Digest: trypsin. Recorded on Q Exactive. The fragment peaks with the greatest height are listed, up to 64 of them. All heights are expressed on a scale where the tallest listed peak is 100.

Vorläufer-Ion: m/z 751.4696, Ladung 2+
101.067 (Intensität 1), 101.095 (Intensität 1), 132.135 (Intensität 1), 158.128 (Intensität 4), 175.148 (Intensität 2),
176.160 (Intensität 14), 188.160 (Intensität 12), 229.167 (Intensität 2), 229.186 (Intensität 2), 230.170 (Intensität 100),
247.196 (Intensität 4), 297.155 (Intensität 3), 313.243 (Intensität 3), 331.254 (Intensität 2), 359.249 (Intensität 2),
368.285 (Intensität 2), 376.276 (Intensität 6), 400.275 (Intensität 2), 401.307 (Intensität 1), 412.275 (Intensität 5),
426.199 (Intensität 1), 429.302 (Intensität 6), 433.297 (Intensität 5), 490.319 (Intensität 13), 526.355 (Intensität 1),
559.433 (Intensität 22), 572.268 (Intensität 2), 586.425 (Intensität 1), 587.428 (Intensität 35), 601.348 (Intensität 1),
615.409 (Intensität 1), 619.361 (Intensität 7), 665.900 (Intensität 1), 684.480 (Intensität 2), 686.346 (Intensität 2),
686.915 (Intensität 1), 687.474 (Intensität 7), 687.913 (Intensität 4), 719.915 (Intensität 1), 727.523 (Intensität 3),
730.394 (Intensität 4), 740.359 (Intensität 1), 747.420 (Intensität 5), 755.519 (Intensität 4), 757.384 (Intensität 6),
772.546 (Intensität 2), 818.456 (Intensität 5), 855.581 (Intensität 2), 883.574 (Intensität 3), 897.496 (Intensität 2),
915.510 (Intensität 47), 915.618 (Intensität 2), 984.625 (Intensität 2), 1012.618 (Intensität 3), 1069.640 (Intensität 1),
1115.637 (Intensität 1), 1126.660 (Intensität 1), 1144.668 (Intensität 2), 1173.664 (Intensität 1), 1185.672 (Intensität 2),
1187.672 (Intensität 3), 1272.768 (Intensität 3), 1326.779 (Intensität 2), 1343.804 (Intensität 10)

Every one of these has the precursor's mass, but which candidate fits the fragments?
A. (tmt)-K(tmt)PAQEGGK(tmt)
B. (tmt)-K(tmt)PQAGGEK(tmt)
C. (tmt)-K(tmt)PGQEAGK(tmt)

A - (tmt)-K(tmt)PAQEGGK(tmt). Ion types: b and y; matched: 14 for A, 8 for B and 8 for C.

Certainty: high
Peak annotations: 230.170 tag ion; 915.510 y7; 587.428 b1; 559.433 a1; 490.319 y3; 619.361 y4; 376.276 y1; 433.297 y2; 747.420 y5; 818.456 y6; 730.394 y5-NH3; 755.519 b3; 1012.618 b5; 297.155 internal PAQ; 883.574 b4; 727.523 a3; 897.496 y7-H2O; 855.581 a4; 359.249 y1-NH3; 684.480 b2; 984.625 a5; 1126.660 b7; 426.199 internal PAQE; 601.348 y4-H2O; 1069.640 b6